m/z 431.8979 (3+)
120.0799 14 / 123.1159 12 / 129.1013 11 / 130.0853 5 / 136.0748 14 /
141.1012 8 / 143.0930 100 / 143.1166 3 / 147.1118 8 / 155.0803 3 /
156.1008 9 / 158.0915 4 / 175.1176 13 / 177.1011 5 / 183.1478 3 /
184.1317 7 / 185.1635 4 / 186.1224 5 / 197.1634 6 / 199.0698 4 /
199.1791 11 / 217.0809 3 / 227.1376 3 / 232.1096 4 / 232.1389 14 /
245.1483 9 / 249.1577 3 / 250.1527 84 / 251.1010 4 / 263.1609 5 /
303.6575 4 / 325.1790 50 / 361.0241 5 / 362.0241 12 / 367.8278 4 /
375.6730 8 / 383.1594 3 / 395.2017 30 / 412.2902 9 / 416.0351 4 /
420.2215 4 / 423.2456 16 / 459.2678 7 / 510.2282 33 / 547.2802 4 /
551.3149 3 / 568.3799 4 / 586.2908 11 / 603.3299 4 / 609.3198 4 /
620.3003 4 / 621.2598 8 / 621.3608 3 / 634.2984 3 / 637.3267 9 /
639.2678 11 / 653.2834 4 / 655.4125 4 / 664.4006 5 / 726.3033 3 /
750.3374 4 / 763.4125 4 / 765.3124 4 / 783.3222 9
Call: (cam)-KLLVGSEDYGR, 0.75; K(cam)LLVGSEDYGR, 0.10
Too few site-determining ions to place the modification firmly.
Measured neutral mass: 1292.672 Da
Peak assignments for the leading candidate: 175.1176: y1, 232.1389: y2, 395.2017: y3, 510.2282: y4, 639.2678: y5, 726.3033: y6, 783.3222: y7, 186.1224: b1, 412.2902: b3, 568.3799: b5, 655.4125: b6, 158.0915: y1-NH3, 621.2598: y5-H2O, 765.3124: y7-H2O, 383.1594: y7-H2O 2+, 141.1012: b2-H2O 2+, 136.0748: imm(Y)

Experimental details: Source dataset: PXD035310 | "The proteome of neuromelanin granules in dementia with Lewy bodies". The material is from Homo sapiens. Enzyme: trypsin. Acquisition details: instrument Orbitrap Fusion Lumos, fragmentation HCD.